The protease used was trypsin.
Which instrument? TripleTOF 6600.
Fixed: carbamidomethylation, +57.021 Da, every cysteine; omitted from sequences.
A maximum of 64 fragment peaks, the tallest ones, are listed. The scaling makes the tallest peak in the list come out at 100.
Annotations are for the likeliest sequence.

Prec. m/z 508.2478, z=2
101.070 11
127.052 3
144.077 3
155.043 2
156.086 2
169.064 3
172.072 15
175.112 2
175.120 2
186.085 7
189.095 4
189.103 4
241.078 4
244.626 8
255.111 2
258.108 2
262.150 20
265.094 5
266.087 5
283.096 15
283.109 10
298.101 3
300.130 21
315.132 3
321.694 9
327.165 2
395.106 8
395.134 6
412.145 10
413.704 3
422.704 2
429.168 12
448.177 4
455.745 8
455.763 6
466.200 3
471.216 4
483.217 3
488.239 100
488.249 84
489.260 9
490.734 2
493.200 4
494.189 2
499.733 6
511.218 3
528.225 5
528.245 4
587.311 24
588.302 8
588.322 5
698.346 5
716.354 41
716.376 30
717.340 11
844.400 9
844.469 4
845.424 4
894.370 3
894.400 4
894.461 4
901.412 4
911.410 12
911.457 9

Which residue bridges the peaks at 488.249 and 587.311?
It works out to 99.062, which fits valine (V) (residue mass 99.068).

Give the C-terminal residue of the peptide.
The residue is arginine (R).

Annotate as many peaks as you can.
| m/z | ion |
|---|---|
| 101.070 | imm(Q) |
| 144.077 | a2+ |
| 155.043 | b2-NH3+ |
| 172.072 | b2+ |
| 175.120 | y1+ |
| 186.085 | internal GQ |
| 244.626 | y4++ |
| 258.108 | internal QE |
| 262.150 | y2+ |
| 283.109 | b3-NH3+ |
| 300.130 | b3+ |
| 315.132 | internal GQE |
| 412.145 | b4-NH3+ |
| 413.704 | y7-H2O++ |
| 422.704 | y7++ |
| 429.168 | b4+ |
| 471.216 | y4-NH3+ |
| 488.249 | y4+ |
| 489.260 | y4+ M+1 |
| 499.733 | prec-NH3++ |
| 511.218 | b5-NH3+ |
| 528.245 | b5+ |
| 587.311 | y5+ |
| 588.322 | y5+ M+1 |
| 698.346 | y6-H2O+ |
| 716.354 | y6+ |
| 844.400 | y7+ |
| 901.412 | y8+ |

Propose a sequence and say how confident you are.
NGQEVPESR
Estimated confidence: 0.99